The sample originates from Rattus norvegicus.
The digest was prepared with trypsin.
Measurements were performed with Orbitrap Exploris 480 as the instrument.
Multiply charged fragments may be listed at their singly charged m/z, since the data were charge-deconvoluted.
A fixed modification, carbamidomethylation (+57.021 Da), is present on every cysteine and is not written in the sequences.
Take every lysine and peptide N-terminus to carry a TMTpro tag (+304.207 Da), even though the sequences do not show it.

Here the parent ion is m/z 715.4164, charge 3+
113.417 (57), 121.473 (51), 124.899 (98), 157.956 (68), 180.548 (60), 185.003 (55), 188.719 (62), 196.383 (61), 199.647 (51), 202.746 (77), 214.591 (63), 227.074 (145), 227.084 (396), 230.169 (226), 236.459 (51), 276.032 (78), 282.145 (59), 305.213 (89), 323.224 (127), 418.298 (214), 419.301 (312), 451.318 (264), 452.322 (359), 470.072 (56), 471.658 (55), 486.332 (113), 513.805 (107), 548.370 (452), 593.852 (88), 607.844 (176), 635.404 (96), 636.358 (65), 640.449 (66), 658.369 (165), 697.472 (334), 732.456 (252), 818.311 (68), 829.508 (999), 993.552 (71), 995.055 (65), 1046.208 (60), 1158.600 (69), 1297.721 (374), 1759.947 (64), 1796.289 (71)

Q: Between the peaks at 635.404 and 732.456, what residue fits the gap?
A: The peaks are 97.052 apart, matching proline (P) with residue mass 97.053.

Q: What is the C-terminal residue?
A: Lysine (K)

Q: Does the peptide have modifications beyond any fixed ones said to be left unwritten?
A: No modification to report.

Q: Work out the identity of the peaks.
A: PPS internal (282.15); tag ion (305.21); y1 (451.32); b4(2+) (513.81); y2 (548.37); b6(2+) (607.84); y3 (635.40); b7(2+) (658.37); y4 (732.46); y5 (829.51); b7-H2O (1297.72)

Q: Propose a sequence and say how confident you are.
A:
#1 SKSDTSTPPSPK (firm, 99%)

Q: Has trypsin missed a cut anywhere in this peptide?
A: 1 missed, following K2.